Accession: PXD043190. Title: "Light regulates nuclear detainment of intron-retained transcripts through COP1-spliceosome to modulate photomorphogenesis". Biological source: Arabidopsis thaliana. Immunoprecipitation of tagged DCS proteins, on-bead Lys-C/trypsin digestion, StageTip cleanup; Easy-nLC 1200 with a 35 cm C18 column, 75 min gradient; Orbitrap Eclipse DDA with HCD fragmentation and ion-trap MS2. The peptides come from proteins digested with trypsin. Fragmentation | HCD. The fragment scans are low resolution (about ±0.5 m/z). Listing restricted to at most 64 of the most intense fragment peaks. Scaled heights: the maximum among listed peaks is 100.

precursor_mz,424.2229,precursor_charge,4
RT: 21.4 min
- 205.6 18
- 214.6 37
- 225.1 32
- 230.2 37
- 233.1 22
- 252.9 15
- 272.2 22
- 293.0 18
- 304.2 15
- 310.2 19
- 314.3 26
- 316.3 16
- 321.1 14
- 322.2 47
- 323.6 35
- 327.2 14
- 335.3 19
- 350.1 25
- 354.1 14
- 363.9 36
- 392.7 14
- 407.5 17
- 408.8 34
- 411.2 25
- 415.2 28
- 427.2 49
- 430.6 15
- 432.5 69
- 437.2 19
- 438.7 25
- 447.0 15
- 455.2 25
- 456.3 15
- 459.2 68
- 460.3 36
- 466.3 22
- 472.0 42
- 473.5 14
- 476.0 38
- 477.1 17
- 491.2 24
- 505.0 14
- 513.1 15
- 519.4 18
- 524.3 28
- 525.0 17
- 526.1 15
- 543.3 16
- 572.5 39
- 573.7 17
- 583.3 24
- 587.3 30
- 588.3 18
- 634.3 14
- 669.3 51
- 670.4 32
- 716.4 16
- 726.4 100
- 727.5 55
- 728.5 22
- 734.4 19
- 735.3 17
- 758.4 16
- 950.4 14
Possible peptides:
- RM[Oxidation]NTKPSHGPIHFR, 99%
Formula: C73H116N26O19S
Calculated monoisotopic mass: 1692.8631 Da
Precursor mass error: -0.3 ppm
Explained intensity: 38%
Backbone bonds with an ion: 10 of 13
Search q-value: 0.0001
Order not shown by the fragments: R1-M2, N3-T4, F13-R14
Fragment annotation: {"230.2": "y3²⁺", "304.2": "b2", "322.2": "y2", "335.3": "y5²⁺", "350.1": "y9³⁺", "432.5": "y7²⁺", "459.2": "y3", "476.0": "y8²⁺", "519.4": "b4", "524.3": "y9²⁺", "572.5": "y4", "573.7": "y4 isotope", "669.3": "y5", "726.4": "y6", "727.5": "y6 isotope", "950.4": "y8"}